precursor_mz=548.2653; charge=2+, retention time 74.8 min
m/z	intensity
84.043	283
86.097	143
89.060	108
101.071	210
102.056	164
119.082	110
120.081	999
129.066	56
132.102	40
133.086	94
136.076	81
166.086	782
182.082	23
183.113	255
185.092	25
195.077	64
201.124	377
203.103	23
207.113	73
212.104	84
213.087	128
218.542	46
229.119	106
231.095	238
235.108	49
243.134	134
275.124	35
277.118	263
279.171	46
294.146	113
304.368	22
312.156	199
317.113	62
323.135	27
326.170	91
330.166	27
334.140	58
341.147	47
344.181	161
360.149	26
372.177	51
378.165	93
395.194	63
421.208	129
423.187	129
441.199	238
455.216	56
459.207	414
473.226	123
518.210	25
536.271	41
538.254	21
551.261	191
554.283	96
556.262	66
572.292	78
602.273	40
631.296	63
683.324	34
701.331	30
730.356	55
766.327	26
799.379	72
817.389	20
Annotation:
  166.086 y1 +F
  294.146 y2 +Q
  395.194 y3 +T
  229.119 b2 +EV
  330.166 b3 +T
  459.207 b4 +E
  572.292 b5 +L
  701.331 b6 +E
  277.118 y2-NH3
  378.165 y3-NH3
  312.156 b3-H2O
  441.199 b4-H2O
  554.283 b5-H2O
  683.324 b6-H2O
  102.056 a1
  201.124 a2
  243.134 internal EL
  326.170 internal TEL-H2O
  344.181 internal TEL
  372.177 internal ELE
  473.226 internal TELE
  84.043 Imm-E-H2O
  86.097 Imm-L/I
  101.071 Imm-Q
  120.081 Imm-F
Top candidate: EVTELETQF
Match probability: 0.99
Modifications: none; Chemical formula: C48H74N10O19; Monoisotopic mass: 1094.5132 Da; Error: +2.6 ppm; Explained intensity: 66%; Bonds covered: 7 of 8; Precursor neutral mass: 1094.516 Da; Order taken from the database: E1-V2

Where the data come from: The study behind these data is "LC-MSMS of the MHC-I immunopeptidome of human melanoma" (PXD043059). The sample was prepared from Homo sapiens. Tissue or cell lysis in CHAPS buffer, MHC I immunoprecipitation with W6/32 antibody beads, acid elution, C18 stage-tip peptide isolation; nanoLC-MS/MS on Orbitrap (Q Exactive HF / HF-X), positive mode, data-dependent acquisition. Conditions of this sample: extract: MHC class I immunoprecipitated peptides. No digest: the peptides were measured without adding a protease.